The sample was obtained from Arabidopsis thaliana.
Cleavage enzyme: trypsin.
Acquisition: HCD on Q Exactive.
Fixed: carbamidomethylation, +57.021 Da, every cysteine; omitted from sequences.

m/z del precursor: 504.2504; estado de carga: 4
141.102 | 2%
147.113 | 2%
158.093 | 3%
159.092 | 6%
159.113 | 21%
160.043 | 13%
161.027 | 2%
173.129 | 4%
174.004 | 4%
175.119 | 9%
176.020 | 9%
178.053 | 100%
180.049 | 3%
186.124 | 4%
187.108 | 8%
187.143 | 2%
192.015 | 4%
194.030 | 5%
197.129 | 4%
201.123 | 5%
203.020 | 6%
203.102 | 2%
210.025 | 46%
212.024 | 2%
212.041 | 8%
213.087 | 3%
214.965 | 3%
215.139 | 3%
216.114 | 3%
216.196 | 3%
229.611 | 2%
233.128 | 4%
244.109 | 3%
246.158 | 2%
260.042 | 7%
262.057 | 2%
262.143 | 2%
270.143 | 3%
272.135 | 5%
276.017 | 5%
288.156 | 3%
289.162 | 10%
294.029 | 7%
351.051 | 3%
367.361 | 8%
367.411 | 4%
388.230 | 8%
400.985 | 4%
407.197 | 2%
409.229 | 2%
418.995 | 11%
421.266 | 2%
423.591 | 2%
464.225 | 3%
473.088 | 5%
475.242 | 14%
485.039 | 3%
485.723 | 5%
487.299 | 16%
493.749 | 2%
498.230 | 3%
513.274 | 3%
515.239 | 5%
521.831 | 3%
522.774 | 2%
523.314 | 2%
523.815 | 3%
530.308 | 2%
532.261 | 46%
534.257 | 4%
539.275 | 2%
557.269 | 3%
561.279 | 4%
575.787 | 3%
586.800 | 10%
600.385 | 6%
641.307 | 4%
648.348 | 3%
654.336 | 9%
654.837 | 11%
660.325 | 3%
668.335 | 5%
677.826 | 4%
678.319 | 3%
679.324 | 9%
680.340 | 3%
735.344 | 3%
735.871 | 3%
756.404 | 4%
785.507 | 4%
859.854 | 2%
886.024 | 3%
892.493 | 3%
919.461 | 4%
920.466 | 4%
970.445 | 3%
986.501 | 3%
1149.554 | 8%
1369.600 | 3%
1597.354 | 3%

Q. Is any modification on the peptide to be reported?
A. Yes, as follows: deamidation on N6.

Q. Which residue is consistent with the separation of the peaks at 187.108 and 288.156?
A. The distance between the peaks is 101.048, which fits the residue mass of threonine (T), 101.048.

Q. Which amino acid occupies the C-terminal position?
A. Arginine (R)

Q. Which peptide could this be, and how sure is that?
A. SVTEKN(+0.98)LRDAGYFGWNR
Probability: 0.98

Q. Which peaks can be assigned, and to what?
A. 175.119 = y(1); 289.162 = y(2); 475.242 = y(3); 532.261 = y(4); 679.324 = y(5); 970.445 = y(8); 485.723 = y(8)++; 677.826 = y(11)++; 735.344 = y(12)++; 187.108 = b(2); 288.156 = b(3); 660.325 = b(6); 522.774 = b(9)++; 586.800 = b(11)++; 668.335 = b(12)++; 158.093 = y(1)-NH3; 272.135 = y(2)-NH3; 229.611 = y(3)-NH3++; 515.239 = y(4)-NH3; 270.143 = b(3)-H2O; 159.113 = a(2); 159.092 = imm W

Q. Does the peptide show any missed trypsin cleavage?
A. 2 left uncut: after K5 and R8.

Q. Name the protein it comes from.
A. (thale cress) hypothetical protein (AT9943_LOCUS17021, A0A7G2F1H0), residues 178 to 194; the same sequence is also encoded elsewhere (other genes: 2).

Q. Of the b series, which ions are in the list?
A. b2, b3, b6, b9, b11 and b12.

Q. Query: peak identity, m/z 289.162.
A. Peak at m/z 289.162, assigned y(2): the last 2 residues (NR), charge 1+.